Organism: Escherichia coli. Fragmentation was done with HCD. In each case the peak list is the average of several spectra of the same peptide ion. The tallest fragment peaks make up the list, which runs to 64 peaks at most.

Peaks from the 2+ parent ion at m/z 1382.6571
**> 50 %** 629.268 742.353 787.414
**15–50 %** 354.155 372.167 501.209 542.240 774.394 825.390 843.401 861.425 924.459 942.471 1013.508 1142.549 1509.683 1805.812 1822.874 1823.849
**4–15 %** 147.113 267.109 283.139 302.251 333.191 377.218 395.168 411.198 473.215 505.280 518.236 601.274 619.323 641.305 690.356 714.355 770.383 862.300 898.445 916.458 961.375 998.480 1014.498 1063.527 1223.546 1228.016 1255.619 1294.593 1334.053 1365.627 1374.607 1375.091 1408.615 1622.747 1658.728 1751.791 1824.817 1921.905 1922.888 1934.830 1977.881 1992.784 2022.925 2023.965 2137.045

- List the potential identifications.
  AYHEQLS[Methyl]VAEITNAC[Carbamidomethyl]FEPANQMVK
How sure: 99%

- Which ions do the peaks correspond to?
  y1 147.113 | internal HE 267.109 | internal PAN 283.139 | b3-H2O 354.155 | b3 372.167 | y3 377.218 | internal HEQ 395.168 | internal PANQ 411.198 | a4 473.215 | b4 501.209 | y4 505.280 | internal PANQM 542.240 | a5 601.274 | y5 619.323 | b5 629.268 | internal PANQMV 641.305 | y6 690.356 | a6 714.355 | b6 742.353 | y7-NH3 770.383 | y7 787.414 | b7-H2O 825.390 | b7 843.401 | y8-H2O 898.445 | y8 916.458 | b8-H2O 924.459 | b8 942.471 | b9 1013.508 | b9 M+1 1014.498 | y9 1063.527 | b10 1142.549 | y10 1223.546 | b11 1255.619 | y11 1294.593 | y12 1408.615 | y13 1509.683 | y14 1622.747 | y15 1751.791 | y16-NH3 1805.812 | y16 1822.874 | y16 M+1 1823.849 | y17 1921.905 | y17 M+1 1922.888 | b17 1977.881